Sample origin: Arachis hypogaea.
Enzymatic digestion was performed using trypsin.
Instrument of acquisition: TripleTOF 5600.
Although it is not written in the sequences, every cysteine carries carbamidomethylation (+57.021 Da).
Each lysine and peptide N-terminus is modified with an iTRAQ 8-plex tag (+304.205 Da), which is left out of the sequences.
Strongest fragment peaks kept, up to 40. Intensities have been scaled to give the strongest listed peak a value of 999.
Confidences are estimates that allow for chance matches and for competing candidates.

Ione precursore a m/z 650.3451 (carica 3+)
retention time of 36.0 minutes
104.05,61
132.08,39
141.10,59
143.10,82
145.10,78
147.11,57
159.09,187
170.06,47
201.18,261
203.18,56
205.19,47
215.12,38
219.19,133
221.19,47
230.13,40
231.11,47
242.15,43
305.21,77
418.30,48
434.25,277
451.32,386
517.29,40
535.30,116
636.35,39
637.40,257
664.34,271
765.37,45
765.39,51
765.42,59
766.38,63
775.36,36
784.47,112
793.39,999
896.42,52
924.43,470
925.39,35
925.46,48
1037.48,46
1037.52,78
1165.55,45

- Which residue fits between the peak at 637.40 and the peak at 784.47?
  Here the gap is 147.07, a match for phenylalanine (F) with its residue mass of 147.07.

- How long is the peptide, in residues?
  The peptide is 10 residues long.

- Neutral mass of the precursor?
  Computed: 1948.013 Da. Method: (m/z − 1.00728) × 3.

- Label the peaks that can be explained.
  imm M 104.05 | imm W 159.09 | int LQ 242.15 | cleaved tag 305.21 | b(1) 434.25 | y(1) 451.32 | b(2)-H2O 517.29 | b(2) 535.30 | a(3) 636.35 | y(2) 637.40 | b(3) 664.34 | a(4) 765.39 | y(3) 784.47 | b(4) 793.39 | b(5) 924.43 | b(6) 1037.52

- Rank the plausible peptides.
  ETEEMLQFWK, probability 0.99